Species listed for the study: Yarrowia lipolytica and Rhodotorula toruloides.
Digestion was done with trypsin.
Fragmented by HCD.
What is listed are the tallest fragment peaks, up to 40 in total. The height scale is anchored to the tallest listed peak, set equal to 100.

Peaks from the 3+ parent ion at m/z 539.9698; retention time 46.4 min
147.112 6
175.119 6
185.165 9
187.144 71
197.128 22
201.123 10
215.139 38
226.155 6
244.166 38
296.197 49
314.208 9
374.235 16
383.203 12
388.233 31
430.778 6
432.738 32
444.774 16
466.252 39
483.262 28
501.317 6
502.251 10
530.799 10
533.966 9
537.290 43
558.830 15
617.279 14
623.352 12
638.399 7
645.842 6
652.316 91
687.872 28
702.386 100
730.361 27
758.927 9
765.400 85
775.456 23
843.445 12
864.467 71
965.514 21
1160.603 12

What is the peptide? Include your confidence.
TILRPGHLLDEEPK
How sure: confident
Alternative assignments: none

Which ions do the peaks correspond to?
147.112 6 y1
175.119 6 ?
185.165 9 ?
187.144 71 a2
197.128 22 b2-H2O
201.123 10 ?
215.139 38 b2
226.155 6 y2-H2O
244.166 38 y2
296.197 49 ?
314.208 9 ?
374.235 16 ?
383.203 12 ?
388.233 31 b7^2+
430.778 6 ?
432.738 32 ?
444.774 16 b8^2+
466.252 39 ?
483.262 28 ?
501.317 6 b9^2+
502.251 10 y4
530.799 10 ?
533.966 9 parent-H2O^3+
537.290 43 ?
558.830 15 b10^2+
617.279 14 y5
623.352 12 b11^2+
638.399 7 b6
645.842 6 y11^2+
652.316 91 ?
687.872 28 b12^2+
702.386 100 y12^2+
730.361 27 y6
758.927 9 y13^2+
765.400 85 ?
775.456 23 b7
843.445 12 y7
864.467 71 ?
965.514 21 ?
1160.603 12 ?